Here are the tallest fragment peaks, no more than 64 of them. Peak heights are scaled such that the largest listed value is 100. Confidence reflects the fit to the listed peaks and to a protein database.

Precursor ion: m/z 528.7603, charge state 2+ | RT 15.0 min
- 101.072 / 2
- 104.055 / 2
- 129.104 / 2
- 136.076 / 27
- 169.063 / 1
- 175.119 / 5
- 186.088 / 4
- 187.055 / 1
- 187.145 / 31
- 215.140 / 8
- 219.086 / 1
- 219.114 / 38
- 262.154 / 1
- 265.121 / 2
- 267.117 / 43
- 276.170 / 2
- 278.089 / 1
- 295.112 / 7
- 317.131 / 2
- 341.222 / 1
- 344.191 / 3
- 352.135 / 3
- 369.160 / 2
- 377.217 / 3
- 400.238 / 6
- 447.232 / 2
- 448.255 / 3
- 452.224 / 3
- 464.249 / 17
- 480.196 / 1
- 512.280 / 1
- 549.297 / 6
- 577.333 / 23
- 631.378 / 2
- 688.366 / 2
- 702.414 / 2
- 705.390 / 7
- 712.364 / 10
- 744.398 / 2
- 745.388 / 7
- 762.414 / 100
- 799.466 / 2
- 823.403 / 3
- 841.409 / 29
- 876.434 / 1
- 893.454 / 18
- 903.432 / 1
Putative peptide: YMGQLSTTR (prob. 0.90)
PTMs: none
Calculated monoisotopic mass: 1055.5070 Da
Precursor mass error: -0.9 ppm
Bonds covered: 8 of 8
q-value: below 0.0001
From protein: UDP-3-O-acylglucosamine N-acyltransferase (lpxD, Q729I2)
Protein positions: 45-53
Observed mass: 1055.506 Da
Interpreted peaks:
m/z 762.414: y7
m/z 267.117: a2
m/z 136.076: Y immonium
m/z 577.333: y5
m/z 893.454: y8
m/z 464.249: y4
m/z 295.112: b2
m/z 705.390: y6
m/z 745.388: y7-NH3
m/z 175.119: y1
m/z 186.088: GQ internal
m/z 344.191: y6-H2O++
m/z 377.217: y3
m/z 352.135: b3
m/z 104.055: M immonium
m/z 101.072: Q immonium
m/z 317.131: MGQ internal
m/z 276.170: y2
m/z 744.398: y7-H2O
m/z 447.232: y8++
m/z 688.366: y6-NH3
m/z 480.196: b4
m/z 876.434: y8-NH3

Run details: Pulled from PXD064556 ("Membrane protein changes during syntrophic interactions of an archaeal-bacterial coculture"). Organisms in this study: Nitratidesulfovibrio vulgaris str. Hildenborough and Methanococcus maripaludis S2. Sample conditions: material: whole cells; medium: CCMA medium, anaerobic, 37 °C; time: stationary phase. Cleavage enzyme: trypsin. These are HCD spectra acquired on Orbitrap Exploris 480.